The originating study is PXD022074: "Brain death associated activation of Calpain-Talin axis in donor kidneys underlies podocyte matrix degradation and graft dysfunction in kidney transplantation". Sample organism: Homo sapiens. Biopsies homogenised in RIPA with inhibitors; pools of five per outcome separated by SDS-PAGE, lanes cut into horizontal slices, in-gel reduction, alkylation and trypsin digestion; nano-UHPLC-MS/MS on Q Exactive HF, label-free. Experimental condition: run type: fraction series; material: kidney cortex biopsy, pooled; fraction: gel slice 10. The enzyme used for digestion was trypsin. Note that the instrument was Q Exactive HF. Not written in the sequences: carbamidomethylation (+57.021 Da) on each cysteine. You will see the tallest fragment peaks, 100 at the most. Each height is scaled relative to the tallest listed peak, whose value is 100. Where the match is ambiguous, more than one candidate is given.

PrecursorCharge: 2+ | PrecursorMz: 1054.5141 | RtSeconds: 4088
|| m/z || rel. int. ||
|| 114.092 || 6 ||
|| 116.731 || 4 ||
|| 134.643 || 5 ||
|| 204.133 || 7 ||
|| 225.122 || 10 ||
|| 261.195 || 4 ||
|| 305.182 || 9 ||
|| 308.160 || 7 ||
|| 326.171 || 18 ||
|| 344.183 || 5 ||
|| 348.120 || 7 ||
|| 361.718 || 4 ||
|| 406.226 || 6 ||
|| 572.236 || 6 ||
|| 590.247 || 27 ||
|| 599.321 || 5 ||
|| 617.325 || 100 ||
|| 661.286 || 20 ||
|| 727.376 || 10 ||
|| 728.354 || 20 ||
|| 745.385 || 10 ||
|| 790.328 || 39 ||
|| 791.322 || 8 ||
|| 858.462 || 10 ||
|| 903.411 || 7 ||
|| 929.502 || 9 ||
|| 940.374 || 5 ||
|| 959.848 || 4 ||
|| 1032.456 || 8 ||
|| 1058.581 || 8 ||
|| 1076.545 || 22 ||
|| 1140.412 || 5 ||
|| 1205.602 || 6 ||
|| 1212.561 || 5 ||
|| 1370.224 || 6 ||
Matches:
#1 [Acetyl]-VTTMDAELEFAIQPNTTGK, probability 90%
Mods: acetylation on the N-terminus
Formula: C91H146N22O33S
Explained intensity: 80%
Cleavages seen: 13 of 18
Precursor neutral mass: 2107.014 Da
Order taken from the database: V1-T3, M4-D5, P14-N15, G18-K19
Labelled peaks:
  617.325 y6
  790.328 b7
  590.247 b5
  728.354 y7-NH3
  661.286 b6
  326.171 b3-H2O
  225.122 b2-H2O
  745.385 y7
  727.376 y7-H2O
  858.462 y8
  929.502 y9
  305.182 y3
  1032.456 b9
  903.411 b8
  348.120 internal-TMD
  204.133 y2
  406.226 y4
  114.092 a1
  572.236 b5-H2O
  1205.602 y11
  344.183 b3
  599.321 y6-H2O